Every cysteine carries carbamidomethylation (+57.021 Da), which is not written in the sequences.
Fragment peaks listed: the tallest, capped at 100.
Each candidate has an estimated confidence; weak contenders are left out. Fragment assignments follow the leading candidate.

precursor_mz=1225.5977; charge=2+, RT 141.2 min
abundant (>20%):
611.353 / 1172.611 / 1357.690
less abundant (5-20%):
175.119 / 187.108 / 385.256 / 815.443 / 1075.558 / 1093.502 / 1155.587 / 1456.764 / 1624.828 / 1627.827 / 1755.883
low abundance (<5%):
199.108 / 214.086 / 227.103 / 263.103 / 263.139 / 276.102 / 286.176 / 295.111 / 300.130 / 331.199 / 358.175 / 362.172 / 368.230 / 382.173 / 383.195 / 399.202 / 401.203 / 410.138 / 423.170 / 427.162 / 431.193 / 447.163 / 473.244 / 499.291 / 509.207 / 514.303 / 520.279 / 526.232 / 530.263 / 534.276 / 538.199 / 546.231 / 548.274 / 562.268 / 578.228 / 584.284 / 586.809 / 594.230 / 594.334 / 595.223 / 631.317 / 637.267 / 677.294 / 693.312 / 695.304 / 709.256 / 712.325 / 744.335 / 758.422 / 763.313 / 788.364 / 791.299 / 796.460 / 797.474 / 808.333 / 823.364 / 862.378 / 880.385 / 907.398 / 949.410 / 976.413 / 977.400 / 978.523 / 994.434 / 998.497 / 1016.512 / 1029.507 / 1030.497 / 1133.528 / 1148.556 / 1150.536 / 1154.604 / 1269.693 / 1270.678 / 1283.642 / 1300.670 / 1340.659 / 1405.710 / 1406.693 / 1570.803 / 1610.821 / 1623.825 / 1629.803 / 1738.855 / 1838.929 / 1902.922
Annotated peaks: 175.119 y1, 187.108 b2, 199.108 int PE-CO, 227.103 int PE, 263.103 int DF, 276.102 int M(ox)Q, 286.176 b3, 295.111 int FM(ox), 300.130 int QGN, 358.175 int PPY, 362.172 int VDF, 368.230 y3-NH3, 383.195 b4-H2O, 385.256 y3, 399.202 int QGNV, 401.203 b4, 410.138 int DFM(ox), 423.170 int FM(ox)Q, 431.193 int GFPE, 447.163 int M(ox)QGN, 509.207 int VDFM(ox), 514.303 y4, 520.279 a5, 530.263 b5-H2O, 538.199 int DFM(ox)Q, 548.274 b5, 562.268 int PPYGF, 611.353 y5, 677.294 b6-H2O, 695.304 b6, 758.422 y6, 815.443 y7, 823.364 b7, 862.378 b8-H2O, 880.385 b8, 976.413 b9-H2O, 977.400 b9-NH3, 994.434 b9, 1029.507 b10-CH4SO, 1075.558 y9, 1093.502 b10, 1154.604 y10-H2O, 1155.587 y10-NH3, 1172.611 y10, 1283.642 y11-NH3, 1300.670 y11, 1340.659 y12-NH3, 1357.690 y12, 1456.764 y13, 1570.803 y14, 1627.827 y15, 1738.855 y16-NH3, 1755.883 y16, 1838.929 y17-CH4SO, 1902.922 y17
Potential peptides:
1) SVVDFM(ox)QGNVGQPPYGFPEPLR (confidence 99%)
Modified residues: oxidation on M6; Share of listed intensity explained: 80%; Protein: Pyruvate carboxylase 1 (pyc-1, O17732); Taxon: Caenorhabditis elegans; Neutral mass: 2449.181 Da

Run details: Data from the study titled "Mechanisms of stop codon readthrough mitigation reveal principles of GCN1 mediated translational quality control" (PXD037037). The study covers Caenorhabditis elegans and Homo sapiens. The proteins had been digested by trypsin. The measurements used Q Exactive HF as the mass spectrometer and HCD for fragmentation.